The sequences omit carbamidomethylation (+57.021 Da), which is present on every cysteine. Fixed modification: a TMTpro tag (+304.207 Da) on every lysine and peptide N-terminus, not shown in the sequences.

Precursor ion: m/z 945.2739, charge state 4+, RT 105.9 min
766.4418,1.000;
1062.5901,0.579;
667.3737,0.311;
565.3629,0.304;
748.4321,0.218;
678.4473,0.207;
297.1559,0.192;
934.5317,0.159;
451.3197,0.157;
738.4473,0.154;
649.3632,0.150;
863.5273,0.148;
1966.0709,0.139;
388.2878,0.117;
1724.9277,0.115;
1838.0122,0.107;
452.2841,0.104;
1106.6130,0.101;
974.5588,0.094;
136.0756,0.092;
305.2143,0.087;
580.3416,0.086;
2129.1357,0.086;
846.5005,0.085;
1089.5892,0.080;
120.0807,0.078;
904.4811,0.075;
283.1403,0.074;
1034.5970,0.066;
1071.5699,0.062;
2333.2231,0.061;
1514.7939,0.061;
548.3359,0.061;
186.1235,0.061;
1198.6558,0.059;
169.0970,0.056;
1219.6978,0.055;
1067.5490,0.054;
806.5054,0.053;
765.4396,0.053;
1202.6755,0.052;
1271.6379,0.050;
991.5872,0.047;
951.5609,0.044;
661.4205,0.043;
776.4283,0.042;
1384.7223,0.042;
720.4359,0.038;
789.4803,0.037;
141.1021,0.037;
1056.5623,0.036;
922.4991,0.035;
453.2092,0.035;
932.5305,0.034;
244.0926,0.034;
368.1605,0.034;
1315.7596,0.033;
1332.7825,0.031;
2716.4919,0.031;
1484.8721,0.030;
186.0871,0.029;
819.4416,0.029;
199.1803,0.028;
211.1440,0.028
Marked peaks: b4 = 766.4418; b7 = 1062.5901; b3 = 667.3737; y2 = 565.3629; b4-H2O = 748.4321; y3 = 678.4473; internal-PAQ = 297.1559; b6 = 934.5317; y1 = 451.3197; a4 = 738.4473; b3-H2O = 649.3632; y5 = 863.5273; b16 = 1966.0709; b14 = 1724.9277; b15 = 1838.0122; b1 = 452.2841; y7 = 1106.6130; y6-NH3 = 974.5588; imm(Y) = 136.0756; tag ion = 305.2143; b2 = 580.3416; b17 = 2129.1357; y5-NH3 = 846.5005; y7-NH3 = 1089.5892; imm(F) = 120.0807; internal-QPG = 283.1403; a7 = 1034.5970; b19 = 2333.2231; b12 = 1514.7939; y2-NH3 = 548.3359; b9-H2O = 1198.6558; internal-PA = 169.0970; y8 = 1219.6978; y4 = 806.5054; y8-NH3 = 1202.6755; y6 = 991.5872; y3-NH3 = 661.4205; y4-NH3 = 789.4803; internal-PA-CO = 141.1021; internal-PGQT(-18.01)S = 453.2092; internal-DQ = 244.0926; internal-YFG = 368.1605; y9-NH3 = 1315.7596; y9 = 1332.7825; y22 = 2716.4919; y11-H2O = 1484.8721; internal-GQ = 186.0871; internal-PL = 211.1440
Sequence: FQSVPAQPGQT(-18.01)SPLLQYFGILLDQGQLNK
ID confidence: 40%
Runners-up: FQSVPAQPGQTS(-18.01)PLLQYFGILLDQGQLNK, 30%
These differ only in where the modification sits.
Measured neutral mass: 3777.066 Da

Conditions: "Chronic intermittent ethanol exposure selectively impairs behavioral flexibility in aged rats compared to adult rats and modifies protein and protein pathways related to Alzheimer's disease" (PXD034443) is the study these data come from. The sample derives from Rattus norvegicus. Conditions of this sample: material: hippocampus; time: young adult (8 weeks old at start); tmt mix: ethanol gavage and water gavage rats; fraction: 22. Protease used: trypsin. Spectrometer: Q Exactive HF.